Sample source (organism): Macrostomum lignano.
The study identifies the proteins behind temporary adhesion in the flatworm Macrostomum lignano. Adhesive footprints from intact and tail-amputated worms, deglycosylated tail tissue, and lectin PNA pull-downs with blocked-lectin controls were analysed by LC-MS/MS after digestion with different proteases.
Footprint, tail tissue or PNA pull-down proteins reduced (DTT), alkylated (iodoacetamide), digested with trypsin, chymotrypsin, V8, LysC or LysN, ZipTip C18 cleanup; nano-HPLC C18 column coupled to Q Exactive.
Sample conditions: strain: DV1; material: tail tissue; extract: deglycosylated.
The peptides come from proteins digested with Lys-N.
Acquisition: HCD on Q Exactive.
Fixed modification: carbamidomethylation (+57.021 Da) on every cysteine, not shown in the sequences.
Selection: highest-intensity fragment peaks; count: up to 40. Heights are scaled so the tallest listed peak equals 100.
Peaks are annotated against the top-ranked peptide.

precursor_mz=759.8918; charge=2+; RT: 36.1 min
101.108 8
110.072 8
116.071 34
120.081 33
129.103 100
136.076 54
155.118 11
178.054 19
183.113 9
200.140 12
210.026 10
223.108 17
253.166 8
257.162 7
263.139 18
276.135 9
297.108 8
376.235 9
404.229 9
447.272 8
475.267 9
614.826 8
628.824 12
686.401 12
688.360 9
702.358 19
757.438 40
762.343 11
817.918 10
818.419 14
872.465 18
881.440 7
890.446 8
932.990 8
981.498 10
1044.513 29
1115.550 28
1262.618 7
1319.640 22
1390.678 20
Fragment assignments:
  116.071 y1
  263.139 y2
  686.401 y6
  757.438 y7
  872.465 y8
  1044.513 y10
  1115.550 y11
  1262.618 y12
  1319.640 y13
  1390.678 y14
  200.140 b2
  257.162 b3
  404.229 b4
  475.267 b5
  762.343 b8
  628.824 b13 2+
  702.358 b14 2+
  183.113 b2-NH3
  101.108 a1
  376.235 a4
  447.272 a5
  276.135 int. AGF
  120.081 imm. F
Assignment: KAGFAGDDAPRAVFP [0.99]
PTMs: none; Elemental formula: C69H103N19O20; Monoisotopic mass: 1517.7627 Da; Specificity: one end was not made by the enzyme; Order not fixed by the main ion series: G6-D7, P10-V13